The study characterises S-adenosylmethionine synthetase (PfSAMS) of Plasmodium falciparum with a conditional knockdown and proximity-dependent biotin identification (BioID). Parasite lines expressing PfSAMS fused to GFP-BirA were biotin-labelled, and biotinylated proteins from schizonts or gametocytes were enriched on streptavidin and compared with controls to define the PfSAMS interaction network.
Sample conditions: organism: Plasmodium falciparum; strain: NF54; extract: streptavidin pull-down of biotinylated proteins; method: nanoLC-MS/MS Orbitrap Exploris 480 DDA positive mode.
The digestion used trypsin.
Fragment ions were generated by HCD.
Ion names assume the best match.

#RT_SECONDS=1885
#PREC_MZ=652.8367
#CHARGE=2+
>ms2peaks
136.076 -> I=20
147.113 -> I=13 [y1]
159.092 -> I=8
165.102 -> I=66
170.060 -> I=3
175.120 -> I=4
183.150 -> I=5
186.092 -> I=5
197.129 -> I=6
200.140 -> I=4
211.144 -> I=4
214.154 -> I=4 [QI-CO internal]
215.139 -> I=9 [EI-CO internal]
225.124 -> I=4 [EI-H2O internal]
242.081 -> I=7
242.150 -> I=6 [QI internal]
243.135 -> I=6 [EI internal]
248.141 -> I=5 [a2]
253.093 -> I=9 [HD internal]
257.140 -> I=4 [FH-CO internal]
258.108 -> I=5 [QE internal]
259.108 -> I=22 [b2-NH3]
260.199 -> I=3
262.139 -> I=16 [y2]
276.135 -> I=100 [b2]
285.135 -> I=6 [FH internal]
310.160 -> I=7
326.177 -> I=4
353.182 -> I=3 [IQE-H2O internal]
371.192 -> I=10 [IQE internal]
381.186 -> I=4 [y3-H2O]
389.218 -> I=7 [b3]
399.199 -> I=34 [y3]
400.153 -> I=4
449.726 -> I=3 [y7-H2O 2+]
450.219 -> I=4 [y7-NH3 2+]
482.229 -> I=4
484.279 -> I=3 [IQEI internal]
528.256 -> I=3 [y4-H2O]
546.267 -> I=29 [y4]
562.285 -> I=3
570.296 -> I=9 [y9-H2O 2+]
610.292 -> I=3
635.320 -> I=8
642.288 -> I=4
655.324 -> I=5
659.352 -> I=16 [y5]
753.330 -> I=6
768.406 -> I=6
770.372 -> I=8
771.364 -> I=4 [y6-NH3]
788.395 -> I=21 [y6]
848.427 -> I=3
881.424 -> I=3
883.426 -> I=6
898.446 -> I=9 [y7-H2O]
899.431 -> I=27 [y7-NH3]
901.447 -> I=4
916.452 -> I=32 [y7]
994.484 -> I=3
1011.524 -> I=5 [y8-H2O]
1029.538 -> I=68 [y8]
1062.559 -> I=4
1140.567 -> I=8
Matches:
1) FQIQEIFHDK (0.99)
Modifications: none
Calculated monoisotopic mass: 1303.6561 Da
Precursor mass error: +2.1 ppm